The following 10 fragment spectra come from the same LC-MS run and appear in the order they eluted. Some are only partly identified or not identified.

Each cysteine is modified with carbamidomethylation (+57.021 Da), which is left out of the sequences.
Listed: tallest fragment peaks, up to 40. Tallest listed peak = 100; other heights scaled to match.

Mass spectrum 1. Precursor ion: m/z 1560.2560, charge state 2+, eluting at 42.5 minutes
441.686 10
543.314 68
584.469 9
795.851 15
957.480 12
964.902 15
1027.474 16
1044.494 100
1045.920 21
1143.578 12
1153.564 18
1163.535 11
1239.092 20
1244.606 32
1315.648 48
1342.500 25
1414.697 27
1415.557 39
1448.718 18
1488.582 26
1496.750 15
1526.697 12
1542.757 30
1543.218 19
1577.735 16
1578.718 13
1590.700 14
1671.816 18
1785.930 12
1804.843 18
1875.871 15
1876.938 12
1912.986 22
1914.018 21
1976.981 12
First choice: E[+14.0157]SAEIVGDNYDKIEQVATVSANNDPEIGK
ID confidence: speculative, 20%
Next best: ESAE[+14.0157]IVGDNYDKIEQVATVSANNDPEIGK - speculative, 20%; none of these - tentative, 60%
These differ only in where the modification sits.
Fragment ions, assuming the first: 1044.494 = y10 | 543.314 = y5 | 1315.648 = y13 | 1244.606 = y12 | 1542.757 = y15 | 1414.697 = y14 | 1912.986 = y18 | 1239.092 = y23^2 | 1804.843 = b16 | 1671.816 = y16 | 1448.718 = b13 | 1027.474 = y10-NH3 | 1577.735 = b14 | 1875.871 = b17 | 957.480 = y9 | 1976.981 = b18 | 1143.578 = y11

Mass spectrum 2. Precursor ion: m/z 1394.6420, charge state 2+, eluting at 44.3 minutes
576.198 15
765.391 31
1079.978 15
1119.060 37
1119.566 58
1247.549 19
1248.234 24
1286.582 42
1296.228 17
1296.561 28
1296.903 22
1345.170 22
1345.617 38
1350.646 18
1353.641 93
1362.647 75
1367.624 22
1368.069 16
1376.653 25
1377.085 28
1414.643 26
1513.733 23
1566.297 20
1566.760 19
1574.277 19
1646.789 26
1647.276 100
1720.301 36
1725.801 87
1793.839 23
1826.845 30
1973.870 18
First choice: QMLSGIQGM[+15.9949]TPDVQNMM[+31.9898]LSSIATMR
ID confidence: speculative, 20%
Next best: QMLSGIQGM[+15.9949]TPDVQNM[+31.9898]MLSSIATMR - speculative, 10%; QMLSGIQGM[+15.9949]TPDVQNM[+31.9898]MLSSLATMR - speculative, 10%; none of these - tentative, 60%
Fragment ions, assuming the first: 1725.801 = y15 | 1362.647 = prec-CH4SO^2 | 1286.582 = y11 | 765.391 = y7 | 1826.845 = y16 | 1414.643 = y12 | 1513.733 = y13 | 1973.870 = y17 | 1079.978 = y19^2

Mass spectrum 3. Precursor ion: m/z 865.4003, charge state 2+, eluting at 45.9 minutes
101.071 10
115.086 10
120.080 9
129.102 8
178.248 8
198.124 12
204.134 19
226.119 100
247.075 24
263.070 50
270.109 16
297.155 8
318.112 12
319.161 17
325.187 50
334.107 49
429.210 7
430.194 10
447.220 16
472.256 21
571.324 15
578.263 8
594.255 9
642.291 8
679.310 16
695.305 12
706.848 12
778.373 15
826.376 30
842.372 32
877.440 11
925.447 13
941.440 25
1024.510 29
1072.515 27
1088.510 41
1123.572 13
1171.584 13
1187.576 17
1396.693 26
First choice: MDAPQVFVFTM[+15.9949]QN[+0.9840]GK
ID confidence: fair, 70%
Next best: M[+15.9949]DAPQVFVFTMQN[+0.9840]GK - speculative, 25%
These differ only in where the modification sits.
Fragment ions, assuming the first: 325.187 = internal PQV | 1088.510 = y9 | 842.372 = y7 | 1024.510 = y9-CH4SO | 941.440 = y8 | 247.075 = b2 | 472.256 = internal PQVF | 204.134 = y2 | 1187.576 = y10 | 319.161 = y3 | 447.220 = y4 | 571.324 = internal PQVFV | 778.373 = y7-CH4SO | 1123.572 = y10-CH4SO | 695.305 = y6 | 706.848 = y12^2 | 318.112 = b3 | 877.440 = y8-CH4SO | 430.194 = y4-NH3 | 101.071 = imm. Q | 594.255 = y5 | 120.080 = imm. F | 642.291 = b6 | 297.155 = internal APQ | 129.102 = y1-H2O | 429.210 = y4-H2O

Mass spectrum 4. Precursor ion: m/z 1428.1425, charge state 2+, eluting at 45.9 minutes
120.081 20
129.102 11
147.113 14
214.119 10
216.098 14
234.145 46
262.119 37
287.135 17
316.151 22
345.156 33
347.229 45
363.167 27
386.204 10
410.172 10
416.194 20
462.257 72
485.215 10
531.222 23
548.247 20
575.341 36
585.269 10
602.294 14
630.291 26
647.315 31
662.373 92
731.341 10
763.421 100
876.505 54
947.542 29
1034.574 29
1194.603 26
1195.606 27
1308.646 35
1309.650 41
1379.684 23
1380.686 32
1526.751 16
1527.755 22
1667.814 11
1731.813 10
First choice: FNTTNVTNM[+15.9949]N[+0.9840]GMFASCTALTSLDLSK
ID confidence: fair, 65%
Next best: FNTTNVTN[+0.9840]M[+15.9949]NGMFASCTALTSLDLSK - speculative, 10%; FNTTN[+0.9840]VTNM[+15.9949]NGMFASCTALTSLDLSK - speculative, 10%
Fragment ions, assuming the first: 763.421 = y7 | 662.373 = y6 | 462.257 = y4 | 876.505 = y8 | 234.145 = y2 | 347.229 = y3 | 262.119 = b2 | 575.341 = y5 | 345.156 = b3-H2O | 947.542 = y9 | 363.167 = b3 | 316.151 = internal SLD | 120.081 = imm. F | 216.098 = internal NT | 147.113 = y1 | 129.102 = y1-H2O | 214.119 = internal NV

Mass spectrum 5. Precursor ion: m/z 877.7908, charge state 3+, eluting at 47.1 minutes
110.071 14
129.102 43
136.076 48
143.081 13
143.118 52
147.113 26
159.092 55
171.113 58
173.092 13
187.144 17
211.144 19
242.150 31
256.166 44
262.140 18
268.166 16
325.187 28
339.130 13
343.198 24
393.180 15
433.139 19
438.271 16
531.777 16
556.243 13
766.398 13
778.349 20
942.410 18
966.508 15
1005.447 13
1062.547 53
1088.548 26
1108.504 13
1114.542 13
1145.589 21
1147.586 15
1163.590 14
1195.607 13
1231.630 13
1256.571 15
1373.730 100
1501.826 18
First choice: GLATLEDGMEIKPLTPAQYEE[+14.0157]ALK
ID confidence: speculative, 20%
Next best: GLATLEDGMEIKPLTPAQYE[+14.0157]EALK - speculative, 20%; none of these - tentative, 60%
These differ only in where the modification sits.
Fragment ions, assuming the first: 1373.730 = y12 | 171.113 = b2 | 1062.547 = y9 | 143.118 = a2 | 136.076 = imm. Y | 129.102 = y1-H2O | 242.150 = b3 | 325.187 = b4-H2O | 1088.548 = y19^2 | 147.113 = y1 | 343.198 = b4 | 1145.589 = y10-H2O | 211.144 = internal PL | 433.139 = internal EDGM | 1501.826 = y13 | 531.777 = y9^2 | 438.271 = b5-H2O | 966.508 = y17^2 | 1163.590 = y10 | 766.398 = y6 | 173.092 = internal AT | 1195.607 = y21^2

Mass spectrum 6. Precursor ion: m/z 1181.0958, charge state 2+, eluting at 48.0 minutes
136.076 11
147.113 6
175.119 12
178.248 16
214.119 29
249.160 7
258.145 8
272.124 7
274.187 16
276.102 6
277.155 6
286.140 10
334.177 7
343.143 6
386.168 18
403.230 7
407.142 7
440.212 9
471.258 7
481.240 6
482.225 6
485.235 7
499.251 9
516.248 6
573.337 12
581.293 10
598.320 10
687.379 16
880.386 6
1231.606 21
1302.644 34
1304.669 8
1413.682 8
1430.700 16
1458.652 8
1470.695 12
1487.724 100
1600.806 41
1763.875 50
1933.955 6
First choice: VNVDGIYLGQAN[-17.0265]GYQVNGLEVR
ID confidence: tentative, 55%
Next best: VNVDGIYLGQANGYQ[-17.0265]VNGLEVR - speculative, 15%; none of these - speculative, 30%
These differ only in where the modification sits.
Fragment ions, assuming the first: 1487.724 = y14 | 1763.875 = y16 | 1600.806 = y15 | 1302.644 = y12 | 214.119 = b2 | 1231.606 = y11 | 386.168 = internal NVDG | 687.379 = y6 | 274.187 = y2 | 1430.700 = y13 | 175.119 = y1 | 1470.695 = y14-NH3 | 573.337 = y5 | 136.076 = imm. Y | 286.140 = internal DGI | 598.320 = b6 | 581.293 = b6-NH3 | 1413.682 = y13-NH3 | 334.177 = internal GIY | 249.160 = internal IY-CO | 403.230 = y3 | 272.124 = internal VDG | 485.235 = b5 | 277.155 = internal IY

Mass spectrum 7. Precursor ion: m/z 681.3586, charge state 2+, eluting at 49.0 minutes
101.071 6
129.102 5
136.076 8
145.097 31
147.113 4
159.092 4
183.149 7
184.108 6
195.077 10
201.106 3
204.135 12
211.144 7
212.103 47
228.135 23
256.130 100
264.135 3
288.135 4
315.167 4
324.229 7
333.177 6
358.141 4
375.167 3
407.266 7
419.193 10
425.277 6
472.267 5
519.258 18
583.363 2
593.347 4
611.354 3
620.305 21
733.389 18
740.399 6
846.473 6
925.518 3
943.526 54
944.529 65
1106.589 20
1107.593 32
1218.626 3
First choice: [+26.0157]-TQYPILTWEGK
ID confidence: fair, 80%
Next best: none of these - speculative, 20%
Fragment ions: 256.130 = b2 | 944.529 = y8 isotope | 943.526 = y8 | 228.135 = a2 | 620.305 = y5 | 1106.589 = y9 | 733.389 = y6 | 519.258 = y4 | 204.135 = y2 | 419.193 = b3 | 136.076 = imm. Y | 183.149 = internal PI-CO | 324.229 = internal PIL | 211.144 = internal PI | 333.177 = y3 | 425.277 = internal PILT | 846.473 = y7 | 740.399 = internal PILTWE | 101.071 = imm. Q | 472.267 = y8^2 | 129.102 = y1-H2O | 288.135 = internal TW | 315.167 = y3-H2O | 159.092 = imm. W | 147.113 = y1 | 925.518 = y8-H2O | 611.354 = internal PILTW

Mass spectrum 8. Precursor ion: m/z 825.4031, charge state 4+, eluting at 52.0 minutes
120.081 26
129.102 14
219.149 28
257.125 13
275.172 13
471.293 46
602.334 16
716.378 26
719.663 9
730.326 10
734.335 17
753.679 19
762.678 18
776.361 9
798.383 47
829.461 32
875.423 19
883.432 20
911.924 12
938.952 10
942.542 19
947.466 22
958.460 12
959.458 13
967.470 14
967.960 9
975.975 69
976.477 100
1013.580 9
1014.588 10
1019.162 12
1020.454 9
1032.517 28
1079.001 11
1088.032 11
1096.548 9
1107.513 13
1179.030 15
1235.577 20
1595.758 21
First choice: VFDKNDGVTMQIGQAVPGFNEALLNMPVGAK + a calcium ion in place of two protons (+37.947 Da) (site open)
ID confidence: good, 90%
Next best: none close
Fragment ions: 976.477 = b9 | 975.975 = y19^2 | 798.383 = y15^2 | 471.293 = y5 | 829.461 = y8 | 219.149 = a2 | 1032.517 = y20^2 | 716.378 = y7 | 120.081 = imm. F | 947.466 = y18^2 | 1595.758 = y15 | 883.432 = y17^2 | 1235.577 = b11 | 942.542 = y9 | 875.423 = b8 | 602.334 = y6 | 1179.030 = b22^2 | 129.102 = y1-H2O | 967.470 = y19-NH3^2 | 257.125 = internal GQA | 959.458 = b9-NH3 | 1107.513 = b10 | 275.172 = y3 | 958.460 = b9-H2O | 1088.032 = y21-NH3^2 | 938.952 = y18-NH3^2 | 1014.588 = y10 isotope | 1013.580 = y10 | 776.361 = b7 | 1096.548 = y21^2

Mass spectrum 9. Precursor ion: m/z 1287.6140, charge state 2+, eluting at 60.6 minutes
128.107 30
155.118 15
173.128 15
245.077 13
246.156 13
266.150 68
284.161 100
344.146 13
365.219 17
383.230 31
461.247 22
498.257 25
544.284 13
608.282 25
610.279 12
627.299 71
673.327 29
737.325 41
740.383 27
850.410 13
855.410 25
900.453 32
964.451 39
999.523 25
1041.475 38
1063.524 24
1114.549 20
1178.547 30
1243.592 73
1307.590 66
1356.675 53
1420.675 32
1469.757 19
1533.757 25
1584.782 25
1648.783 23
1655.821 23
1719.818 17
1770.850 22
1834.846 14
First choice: [+42.0106]-LQVDELDADLIEDVNIEM[+15.9949]SQAR
ID confidence: good, 90%
Next best: none close
Fragment ions: 284.161 = b2 | 1243.592 = y11-CH4SO | 627.299 = b5 | 266.150 = b2-H2O | 1307.590 = y11 | 1356.675 = y12-CH4SO | 737.325 = y6 | 964.451 = y8 | 1041.475 = b9 | 1420.675 = y12 | 900.453 = y8-CH4SO | 383.230 = b3 | 128.107 = a1 | 1178.547 = y10 | 673.327 = y6-CH4SO | 740.383 = b6 | 1584.782 = y14-CH4SO | 999.523 = y9-CH4SO | 1533.757 = y13 | 608.282 = y5 | 498.257 = b4 | 855.410 = b7 | 1063.524 = y9 | 1648.783 = y14 | 1655.821 = y15-CH4SO | 461.247 = y4 | 1770.850 = y16-CH4SO | 1114.549 = y10-CH4SO | 1469.757 = y13-CH4SO | 1719.818 = y15 | 365.219 = b3-H2O | 1834.846 = y16 | 245.077 = internal DE | 544.284 = y5-CH4SO | 246.156 = y2 | 850.410 = y7 | 344.146 = internal VDE | 610.279 = b5-NH3

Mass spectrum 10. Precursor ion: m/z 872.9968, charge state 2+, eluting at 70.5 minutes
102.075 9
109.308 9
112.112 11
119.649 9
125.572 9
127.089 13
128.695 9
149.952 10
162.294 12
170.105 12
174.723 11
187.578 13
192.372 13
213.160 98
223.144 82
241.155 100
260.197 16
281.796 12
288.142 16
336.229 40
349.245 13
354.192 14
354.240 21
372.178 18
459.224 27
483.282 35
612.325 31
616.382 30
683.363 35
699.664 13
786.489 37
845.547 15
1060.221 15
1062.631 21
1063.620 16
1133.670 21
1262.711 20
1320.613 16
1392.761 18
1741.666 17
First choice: [+26.0157]-ITIEEAYLGIGWLLK
ID confidence: good, 90%
Next best: none close
Fragment ions: 241.155 = b2 | 213.160 = a2 | 223.144 = b2-H2O | 336.229 = b3-H2O | 786.489 = y7 | 683.363 = b6 | 483.282 = b4 | 612.325 = b5 | 616.382 = y5 | 1133.670 = y10 | 1062.631 = y9 | 354.240 = b3 | 1262.711 = y11 | 372.178 = internal IEE | 260.197 = y2 | 112.112 = a1

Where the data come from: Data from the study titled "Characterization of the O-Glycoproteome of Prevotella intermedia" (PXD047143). Source species: Prevotella intermedia ATCC 25611 = DSM 20706. Sample conditions: strain: ATCC 25611. Digestion: trypsin. What were the spectra measured on? Orbitrap Fusion Lumos.